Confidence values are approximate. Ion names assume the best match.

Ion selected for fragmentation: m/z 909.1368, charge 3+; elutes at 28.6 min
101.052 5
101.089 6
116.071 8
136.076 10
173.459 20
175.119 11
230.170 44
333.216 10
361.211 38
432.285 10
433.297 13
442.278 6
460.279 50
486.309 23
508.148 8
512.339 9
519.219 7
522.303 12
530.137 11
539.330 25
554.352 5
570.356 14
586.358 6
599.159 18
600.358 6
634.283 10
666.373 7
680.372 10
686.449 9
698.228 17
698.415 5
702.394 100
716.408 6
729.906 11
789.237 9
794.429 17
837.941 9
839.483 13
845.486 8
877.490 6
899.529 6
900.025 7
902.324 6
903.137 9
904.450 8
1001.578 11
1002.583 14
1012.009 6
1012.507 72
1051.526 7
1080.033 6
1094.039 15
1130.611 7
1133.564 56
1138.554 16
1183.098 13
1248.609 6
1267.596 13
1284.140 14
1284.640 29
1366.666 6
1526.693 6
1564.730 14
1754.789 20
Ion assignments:
175.119	y1 +R
442.278	y4 +PLG
539.330	y5 +P
702.394	y6 +Y
904.450	y8 +SD
1051.526	y9 +F
1138.554	y10 +S
1267.596	y11 +E
1366.666	y12 +V
1526.693	y13 +C[Carbamidomethyl]
1754.789	y15 +PM
1133.564	y18^2 +PGK[TMT6plex]
1183.098	y19^2 +V
361.211	b1 +[TMT6plex]-M
460.279	b2 +V
486.309	b5^2 +PGK[TMT6plex]
600.358	b7^2 +PM
680.372	b8^2 +C[Carbamidomethyl]
729.906	b9^2 +V
794.429	b10^2 +E
837.941	b11^2 +S
1012.507	b14^2 +FSD
1094.039	b15^2 +Y
522.303	y5-NH3
333.216	a1
432.285	a2
903.137	precursor-H2O^3
512.339	int PGK[TMT6plex]
586.358	int K[TMT6plex]PM
136.076	immonium Y
230.170	intact tag
Peptide call: [TMT6plex]-MVPGK[TMT6plex]PMC[Carbamidomethyl]VESFSDYPPLGR
ID confidence: 99%
Chemical formula: C116[13C]8H195N27[15N]2O33S3
Theoretical neutral mass: 2724.3843 Da
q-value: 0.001
Neutral mass: 2724.389 Da
Specificity: one end was not made by the enzyme

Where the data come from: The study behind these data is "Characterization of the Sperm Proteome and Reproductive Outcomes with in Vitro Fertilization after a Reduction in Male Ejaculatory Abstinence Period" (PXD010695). Sampled organism(s): Homo sapiens. Digest: trypsin. Note that the data were acquired on Orbitrap Fusion with HCD fragmentation.